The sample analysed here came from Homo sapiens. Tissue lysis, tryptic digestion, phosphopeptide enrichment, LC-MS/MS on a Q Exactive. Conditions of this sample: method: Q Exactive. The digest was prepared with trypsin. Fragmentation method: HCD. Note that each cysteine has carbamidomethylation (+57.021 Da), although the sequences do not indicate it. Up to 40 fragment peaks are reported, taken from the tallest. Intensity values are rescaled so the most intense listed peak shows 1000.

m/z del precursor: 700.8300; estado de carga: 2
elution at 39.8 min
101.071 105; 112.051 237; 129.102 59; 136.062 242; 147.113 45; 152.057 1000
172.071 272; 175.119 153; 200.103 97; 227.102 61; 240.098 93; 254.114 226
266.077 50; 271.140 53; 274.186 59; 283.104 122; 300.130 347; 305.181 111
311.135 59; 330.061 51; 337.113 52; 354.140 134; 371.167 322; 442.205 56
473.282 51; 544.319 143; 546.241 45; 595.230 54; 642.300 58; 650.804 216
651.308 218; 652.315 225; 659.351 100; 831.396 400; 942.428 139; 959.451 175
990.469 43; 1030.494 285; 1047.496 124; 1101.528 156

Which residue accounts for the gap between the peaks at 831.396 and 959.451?
Observed difference: 128.055. Matching residue: glutamine (Q). Residue mass: 128.059.

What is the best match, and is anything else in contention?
{"[Carbamyl]-QQAAQGDDAGLQR": 0.99}

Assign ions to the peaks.
| m/z | ion |
|---|---|
| 831.396 | y8 |
| 300.130 | b2 |
| 371.167 | b3 |
| 1030.494 | y10 |
| 172.071 | b1 |
| 959.451 | y9 |
| 1101.528 | y11 |
| 175.119 | y1 |
| 544.319 | y5 |
| 942.428 | y9-NH3 |
| 354.140 | b3-NH3 |
| 283.104 | b2-NH3 |
| 101.071 | Q immonium |
| 659.351 | y6 |
| 200.103 | QA internal |
| 442.205 | b4 |
| 271.140 | QAA internal |
| 473.282 | y4 |

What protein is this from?
Utrophin (UTRN, P46939), residues 1042 to 1054.

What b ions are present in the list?
b1, b2, b3 and b4.